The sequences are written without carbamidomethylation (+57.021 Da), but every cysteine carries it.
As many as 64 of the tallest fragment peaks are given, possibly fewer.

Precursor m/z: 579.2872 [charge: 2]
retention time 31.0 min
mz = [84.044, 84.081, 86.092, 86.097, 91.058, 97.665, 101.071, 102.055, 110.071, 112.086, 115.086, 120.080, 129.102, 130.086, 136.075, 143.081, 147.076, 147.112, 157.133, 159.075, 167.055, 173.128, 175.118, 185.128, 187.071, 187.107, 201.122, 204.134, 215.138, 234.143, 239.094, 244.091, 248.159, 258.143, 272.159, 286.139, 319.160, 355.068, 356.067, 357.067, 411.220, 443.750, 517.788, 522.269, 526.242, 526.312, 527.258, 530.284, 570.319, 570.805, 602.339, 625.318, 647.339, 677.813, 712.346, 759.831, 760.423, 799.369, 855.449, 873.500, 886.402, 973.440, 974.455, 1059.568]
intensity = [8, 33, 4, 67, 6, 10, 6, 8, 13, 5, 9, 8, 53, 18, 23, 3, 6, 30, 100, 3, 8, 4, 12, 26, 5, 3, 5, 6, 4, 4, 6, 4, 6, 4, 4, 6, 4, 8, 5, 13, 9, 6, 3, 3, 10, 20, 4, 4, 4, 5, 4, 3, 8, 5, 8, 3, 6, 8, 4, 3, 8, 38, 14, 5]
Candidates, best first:
  AISSSSVDYTK (secure, 99%)
Explained intensity: 62%; Bonds covered: 9 of 10; Precursor neutral mass: 1156.560 Da
Peak identities: 84.081 = immonium K-NH3 | 86.097 = immonium L/I | 129.102 = y1-H2O | 130.086 = y1-NH3 | 136.075 = immonium Y | 147.112 = y1 | 157.133 = a2 | 173.128 = internal IS-CO | 185.128 = b2 | 187.107 = internal SV | 201.122 = internal IS | 248.159 = y2 | 272.159 = b3 | 411.220 = y3 | 526.242 = y4 | 625.318 = y5 | 712.346 = y6 | 799.369 = y7 | 886.402 = y8 | 973.440 = y9

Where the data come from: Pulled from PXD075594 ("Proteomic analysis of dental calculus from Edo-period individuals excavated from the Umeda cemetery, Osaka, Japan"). Recorded for this sample: organism: Homo sapiens; material: dental calculus (archaeological). The proteins had been digested by trypsin. Instrument and fragmentation method: Q Exactive Plus, HCD.